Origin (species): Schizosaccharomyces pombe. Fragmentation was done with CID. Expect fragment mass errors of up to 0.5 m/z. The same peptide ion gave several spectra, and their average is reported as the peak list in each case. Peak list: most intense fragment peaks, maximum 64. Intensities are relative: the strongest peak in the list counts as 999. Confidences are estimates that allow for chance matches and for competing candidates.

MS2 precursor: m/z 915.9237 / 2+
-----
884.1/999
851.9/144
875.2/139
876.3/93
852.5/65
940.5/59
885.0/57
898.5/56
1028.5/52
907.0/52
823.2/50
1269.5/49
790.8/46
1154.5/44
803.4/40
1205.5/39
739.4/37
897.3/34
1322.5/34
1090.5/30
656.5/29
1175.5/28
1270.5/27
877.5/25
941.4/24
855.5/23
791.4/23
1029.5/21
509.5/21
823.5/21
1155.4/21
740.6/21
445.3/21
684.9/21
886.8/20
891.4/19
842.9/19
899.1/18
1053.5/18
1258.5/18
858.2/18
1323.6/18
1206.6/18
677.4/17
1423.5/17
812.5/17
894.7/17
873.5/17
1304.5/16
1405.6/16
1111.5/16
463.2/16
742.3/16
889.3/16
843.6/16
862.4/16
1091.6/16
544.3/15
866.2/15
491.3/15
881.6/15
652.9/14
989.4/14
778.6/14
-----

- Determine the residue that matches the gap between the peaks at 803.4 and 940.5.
  The match is histidine (H): gap 137.1, residue mass 137.1.

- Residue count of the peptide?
  It has 15 residues.

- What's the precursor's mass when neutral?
  Taking the proton mass 1.00728 off the m/z and then multiplying by 2 gives 1829.833 Da.

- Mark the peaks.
  656.5 y5; 803.4 y6; 940.5 y7; 1154.5 y9; 1269.5 y10; 684.9 y11++; 1028.5 b9; 1175.5 b10; 1322.5 b11; 445.3 b4-H2O; 907.0 parent-H2O++; 941.4 y7 isotope; 1029.5 b9 isotope; 1155.4 y9 isotope; 1270.5 y10 isotope; 1323.6 b11 isotope

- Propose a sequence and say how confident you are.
  SVFEVDTLHM[+15.9949]FTM[+15.9949]NK
How sure: almost certain

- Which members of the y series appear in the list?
  y5, y6, y7, y9, y10 and y11.